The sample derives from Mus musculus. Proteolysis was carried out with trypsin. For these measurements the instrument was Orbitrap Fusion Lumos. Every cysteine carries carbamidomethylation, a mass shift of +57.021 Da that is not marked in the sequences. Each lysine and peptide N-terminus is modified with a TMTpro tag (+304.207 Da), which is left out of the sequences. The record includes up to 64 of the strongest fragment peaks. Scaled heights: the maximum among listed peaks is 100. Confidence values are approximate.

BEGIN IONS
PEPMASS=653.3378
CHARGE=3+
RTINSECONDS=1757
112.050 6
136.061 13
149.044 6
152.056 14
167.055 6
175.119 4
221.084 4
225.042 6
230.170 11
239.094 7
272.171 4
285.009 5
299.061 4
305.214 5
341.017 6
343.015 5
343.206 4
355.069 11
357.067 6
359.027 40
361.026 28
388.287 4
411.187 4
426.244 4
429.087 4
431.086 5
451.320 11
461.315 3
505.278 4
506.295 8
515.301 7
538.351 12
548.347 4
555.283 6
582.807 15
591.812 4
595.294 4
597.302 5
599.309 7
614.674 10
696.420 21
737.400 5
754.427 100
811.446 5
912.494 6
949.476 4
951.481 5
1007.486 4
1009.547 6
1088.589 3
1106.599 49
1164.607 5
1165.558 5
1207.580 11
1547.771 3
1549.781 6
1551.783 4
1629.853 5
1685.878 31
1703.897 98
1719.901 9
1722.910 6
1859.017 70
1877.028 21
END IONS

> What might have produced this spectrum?
RSHS[Phospho]PPTDGTSK (99%)

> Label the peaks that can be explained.
305.214 → cleaved tag
343.206 → b3(2+)
411.187 → internal PPTD
426.244 → b5-H3PO4(2+)
451.320 → y1
461.315 → b1
505.278 → y7(2+)
538.351 → y2
548.347 → b2
582.807 → b8-H3PO4(2+)
696.420 → y4
754.427 → b4-H3PO4
811.446 → y5
912.494 → y6
1009.547 → y7
1088.589 → y8-H2O
1106.599 → y8
1164.607 → b8-H3PO4

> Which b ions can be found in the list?
b1, b2 and b3.

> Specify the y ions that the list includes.
y1, y2, y4, y5, y6, y7 and y8.

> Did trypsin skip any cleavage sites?
1, namely after R1.

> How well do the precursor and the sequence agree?
The calculated m/z equals 653.3378; accordingly, the error equals 0.0 ppm.